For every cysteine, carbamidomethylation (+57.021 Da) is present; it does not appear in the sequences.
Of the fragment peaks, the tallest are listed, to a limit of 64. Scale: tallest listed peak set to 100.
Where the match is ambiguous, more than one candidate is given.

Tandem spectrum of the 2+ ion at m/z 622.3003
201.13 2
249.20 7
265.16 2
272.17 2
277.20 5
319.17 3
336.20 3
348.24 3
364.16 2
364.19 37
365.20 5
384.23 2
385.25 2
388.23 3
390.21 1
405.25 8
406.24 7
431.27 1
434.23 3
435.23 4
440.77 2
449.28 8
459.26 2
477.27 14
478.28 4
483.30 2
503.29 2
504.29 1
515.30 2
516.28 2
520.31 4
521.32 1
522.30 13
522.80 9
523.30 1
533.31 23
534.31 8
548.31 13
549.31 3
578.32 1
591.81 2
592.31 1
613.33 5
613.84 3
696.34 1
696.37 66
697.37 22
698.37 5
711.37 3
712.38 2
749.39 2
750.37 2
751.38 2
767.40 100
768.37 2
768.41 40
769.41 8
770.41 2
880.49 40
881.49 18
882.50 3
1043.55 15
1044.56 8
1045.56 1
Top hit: AEYLAYQTER
Match confidence: secure, 99%
Competing matches: -
PTMs: none; Formula: C55H82N14O19; Calculated mass: 1242.5881 Da; Error: -1.6 ppm; Matched intensity: 75%; Backbone bonds with an ion: 6 of 9; Protein's organism: Saccharomyces cerevisiae; Peptide ends: one end was not made by the enzyme
Ion assignments: a3 = 336.20, b3 = 364.19, b3 isotope = 365.20, y3-NH3 = 388.23, y3 = 405.25, a4 = 449.28, b4 = 477.27, b4 isotope = 478.28, y4-NH3 = 516.28, a5 = 520.31, y8++ = 522.30, y4 = 533.31, y4 isotope = 534.31, b5 = 548.31, b5 isotope = 549.31, p-H2O++ = 613.33, y5 = 696.37, y5 isotope = 697.37, b6 = 711.37, y6-H2O = 749.39, y6 = 767.40, y6 isotope = 768.37, y7 = 880.49, y7 isotope = 881.49, y8 = 1043.55, y8 isotope = 1044.56

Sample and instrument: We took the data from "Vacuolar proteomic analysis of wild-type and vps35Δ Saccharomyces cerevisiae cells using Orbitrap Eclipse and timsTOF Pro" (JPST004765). Sample source (organism): Saccharomyces cerevisiae. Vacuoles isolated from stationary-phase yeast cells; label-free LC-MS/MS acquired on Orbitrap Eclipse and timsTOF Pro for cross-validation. Recorded for this sample: strain: BY4741; material: isolated vacuoles; genotype: vps35 deletion; time: stationary phase. For digestion, trypsin was used. The fragment scans are low resolution (about ±0.5 m/z).